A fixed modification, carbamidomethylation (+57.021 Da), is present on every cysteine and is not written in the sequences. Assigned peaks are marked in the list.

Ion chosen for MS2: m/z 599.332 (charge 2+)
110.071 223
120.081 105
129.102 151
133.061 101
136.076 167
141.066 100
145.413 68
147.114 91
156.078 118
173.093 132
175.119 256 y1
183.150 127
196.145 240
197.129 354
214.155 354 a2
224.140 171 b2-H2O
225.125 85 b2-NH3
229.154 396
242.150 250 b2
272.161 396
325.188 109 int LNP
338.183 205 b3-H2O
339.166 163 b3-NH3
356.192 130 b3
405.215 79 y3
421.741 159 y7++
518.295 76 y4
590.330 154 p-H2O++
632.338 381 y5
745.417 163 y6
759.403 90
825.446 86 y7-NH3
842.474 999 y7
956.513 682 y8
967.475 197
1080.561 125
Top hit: QLNPINLTER
Probability correct: 0.99
Chemical formula: C51H88N16O17; Monoisotopic mass: 1196.6513 Da; Bonds covered: 7 of 9; Taxon: Homo sapiens; Residues the ladder does not order: Q1-L2, T8-E9

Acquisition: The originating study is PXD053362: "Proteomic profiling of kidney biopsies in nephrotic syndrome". The origin of the sample is Homo sapiens. Sample conditions: material: laser-microdissected kidney biopsy tissue (FFPE); clinical group: idiopathic nephrotic syndrome. Peptides were produced with trypsin as the protease. MS/MS on Orbitrap Exploris 480, fragmentation by HCD.